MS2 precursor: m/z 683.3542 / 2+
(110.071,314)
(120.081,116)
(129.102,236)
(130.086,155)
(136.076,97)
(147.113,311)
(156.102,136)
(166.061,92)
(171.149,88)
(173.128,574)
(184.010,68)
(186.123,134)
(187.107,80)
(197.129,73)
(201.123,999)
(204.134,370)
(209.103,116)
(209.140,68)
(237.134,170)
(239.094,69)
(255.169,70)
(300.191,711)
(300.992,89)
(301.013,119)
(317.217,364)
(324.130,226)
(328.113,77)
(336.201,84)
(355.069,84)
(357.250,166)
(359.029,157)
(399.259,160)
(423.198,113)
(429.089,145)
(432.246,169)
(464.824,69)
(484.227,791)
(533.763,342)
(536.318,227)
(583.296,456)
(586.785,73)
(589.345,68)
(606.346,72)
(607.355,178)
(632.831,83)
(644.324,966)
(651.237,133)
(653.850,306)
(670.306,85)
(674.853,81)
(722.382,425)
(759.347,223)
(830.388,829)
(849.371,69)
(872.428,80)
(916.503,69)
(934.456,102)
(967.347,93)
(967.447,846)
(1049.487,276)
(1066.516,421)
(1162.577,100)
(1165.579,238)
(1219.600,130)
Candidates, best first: {"TVVVHADPDDLGK": 0.99}
PTMs: none | Molecular formula: C59H96N16O21 | Precursor mass error: +0.2 ppm | Matched intensity: 82% | Measured neutral mass: 1364.694 Da | Residues the ladder does not order: P8-D9
Fragment assignments:
y1	147.11
y2	204.13
y3	317.22
y4	432.25
y6	644.32
y7	759.35
y8	830.39
y9	967.45
y9++	484.23
y10	1066.52
y10++	533.76
y11	1165.58
y11++	583.30
y12++	632.83
b2	201.12
b3	300.19
b4	399.26
b5	536.32
b6	607.36
b7	722.38
b9	934.46
b10	1049.49
b11	1162.58
b12	1219.60
y1-H2O	129.10
y1-NH3	130.09
y2-H2O	186.12
y2-NH3	187.11
b6-H2O	589.35
a2	173.13
int HA	209.10
int VH-CO	209.14
int VH	237.13
int HAD	324.13
int DPD	328.11
int VVH	336.20
int VHAD	423.20
H immonium	110.07

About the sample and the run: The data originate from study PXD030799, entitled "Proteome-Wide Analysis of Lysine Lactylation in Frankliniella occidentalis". The sample was prepared from Frankliniella sp. BIOUG14947-G11. Sample details: material: whole insect; extract: anti-lactyllysine immunoaffinity enrichment. Cleavage enzyme: trypsin. Mass spectrometer Q Exactive HF, fragmentation HCD.